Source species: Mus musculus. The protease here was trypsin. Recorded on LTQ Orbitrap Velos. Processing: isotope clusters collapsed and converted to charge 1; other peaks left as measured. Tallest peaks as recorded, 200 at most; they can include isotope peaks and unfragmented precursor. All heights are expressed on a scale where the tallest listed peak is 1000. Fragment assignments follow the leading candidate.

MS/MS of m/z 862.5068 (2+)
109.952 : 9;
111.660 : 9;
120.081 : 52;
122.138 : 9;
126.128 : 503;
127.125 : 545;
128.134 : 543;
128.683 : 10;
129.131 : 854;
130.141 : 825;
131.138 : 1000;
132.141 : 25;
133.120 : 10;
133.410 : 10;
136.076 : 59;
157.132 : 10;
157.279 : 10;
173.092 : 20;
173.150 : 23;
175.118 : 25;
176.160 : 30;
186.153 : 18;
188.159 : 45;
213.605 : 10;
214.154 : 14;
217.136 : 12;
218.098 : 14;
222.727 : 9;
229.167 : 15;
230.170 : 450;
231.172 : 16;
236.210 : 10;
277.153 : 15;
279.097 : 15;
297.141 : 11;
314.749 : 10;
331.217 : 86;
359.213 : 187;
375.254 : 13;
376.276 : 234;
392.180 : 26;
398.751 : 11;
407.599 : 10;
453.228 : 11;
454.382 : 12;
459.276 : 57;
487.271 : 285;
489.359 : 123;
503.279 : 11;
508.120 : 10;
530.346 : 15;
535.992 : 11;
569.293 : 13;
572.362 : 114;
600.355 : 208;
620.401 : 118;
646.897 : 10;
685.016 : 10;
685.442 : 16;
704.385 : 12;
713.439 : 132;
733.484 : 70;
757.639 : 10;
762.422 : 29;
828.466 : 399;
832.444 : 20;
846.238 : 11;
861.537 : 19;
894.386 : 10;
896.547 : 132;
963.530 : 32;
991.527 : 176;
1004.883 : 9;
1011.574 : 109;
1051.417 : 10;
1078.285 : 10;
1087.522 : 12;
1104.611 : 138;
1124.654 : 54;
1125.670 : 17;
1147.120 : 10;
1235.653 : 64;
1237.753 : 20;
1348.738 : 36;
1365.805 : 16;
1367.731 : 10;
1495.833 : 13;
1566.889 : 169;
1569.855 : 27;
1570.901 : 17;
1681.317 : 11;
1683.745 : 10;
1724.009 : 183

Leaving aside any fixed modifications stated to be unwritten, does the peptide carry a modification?
Yes (a TMT 6/10/11-plex tag on the N-terminus and a TMT 6/10/11-plex tag on K10).

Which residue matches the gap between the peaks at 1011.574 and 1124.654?
The spacing comes out at 113.080. That corresponds to leucine or isoleucine (L/I), residue mass 113.084.

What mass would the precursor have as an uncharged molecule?
Multiplying (m/z − 1.00728) by 2 gives a neutral mass of 1722.999 Da.

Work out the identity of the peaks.
376.276 -> y1 | 489.359 -> y2 | 620.401 -> y3 | 733.484 -> y4 | 896.547 -> y5 | 1011.574 -> y6 | 1124.654 -> y7 | 1237.753 -> y8 | 1365.805 -> y9 | 359.213 -> b1 | 487.271 -> b2 | 600.355 -> b3 | 713.439 -> b4 | 828.466 -> b5 | 991.527 -> b6 | 1104.611 -> b7 | 1235.653 -> b8 | 1348.738 -> b9 | 331.217 -> a1 | 459.276 -> a2 | 572.362 -> a3 | 685.442 -> a4 | 963.530 -> a6 | 1724.009 -> parent | 277.153 -> int(YL) | 279.097 -> int(DY) | 392.180 -> int(IDY) | 136.076 -> imm. Y | 230.170 -> whole tag | 126.128 -> reporter | 127.125 -> reporter | 128.134 -> reporter | 129.131 -> reporter | 130.141 -> reporter | 131.138 -> reporter | 132.141 -> reporter 13C | 231.172 -> whole tag 13C

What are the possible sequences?
(tmt)-EQLIDYLMLK(tmt) (99%)

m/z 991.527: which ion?
The ion at m/z 991.527 is b6, corresponding to the first 6 residues (EQLIDY), charge 1+.